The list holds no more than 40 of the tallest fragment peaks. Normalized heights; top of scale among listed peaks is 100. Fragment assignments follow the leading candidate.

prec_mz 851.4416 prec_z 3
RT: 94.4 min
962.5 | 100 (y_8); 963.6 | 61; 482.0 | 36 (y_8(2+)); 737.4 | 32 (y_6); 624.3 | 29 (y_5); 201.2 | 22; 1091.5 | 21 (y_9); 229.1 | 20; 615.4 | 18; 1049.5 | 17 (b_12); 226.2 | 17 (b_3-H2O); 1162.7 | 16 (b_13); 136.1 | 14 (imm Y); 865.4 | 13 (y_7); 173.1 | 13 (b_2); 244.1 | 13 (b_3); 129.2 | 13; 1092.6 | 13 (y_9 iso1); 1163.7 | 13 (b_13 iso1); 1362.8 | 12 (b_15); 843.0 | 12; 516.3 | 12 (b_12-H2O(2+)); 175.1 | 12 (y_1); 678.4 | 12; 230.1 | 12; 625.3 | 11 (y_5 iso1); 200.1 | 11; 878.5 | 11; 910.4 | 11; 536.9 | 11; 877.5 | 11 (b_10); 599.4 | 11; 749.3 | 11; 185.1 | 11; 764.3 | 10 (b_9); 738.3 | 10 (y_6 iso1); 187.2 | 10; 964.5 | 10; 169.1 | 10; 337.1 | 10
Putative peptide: GDAAAVAAHLTALAEVEPQLAQSYR [0.99]
Chemical formula: C111H178N32O37
Precursor error: -0.0 ppm
Species: Mycolicibacterium smegmatis
Neutral mass: 2551.303 Da
Residues the ladder does not order: G1-D2, A4-H9, T11-A12, A14-E15, A21-Y24

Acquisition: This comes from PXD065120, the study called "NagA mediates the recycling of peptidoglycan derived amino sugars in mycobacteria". The specimen is from Mycolicibacterium smegmatis. Sample details: material: whole cells; medium: Middlebrook 7H9; time: mid-exponential phase (OD600 0.8); genotype: wild type. Cleavage enzyme: trypsin. Mass spectrometer: Orbitrap Fusion. The fragment scans are low resolution (about ±0.5 m/z).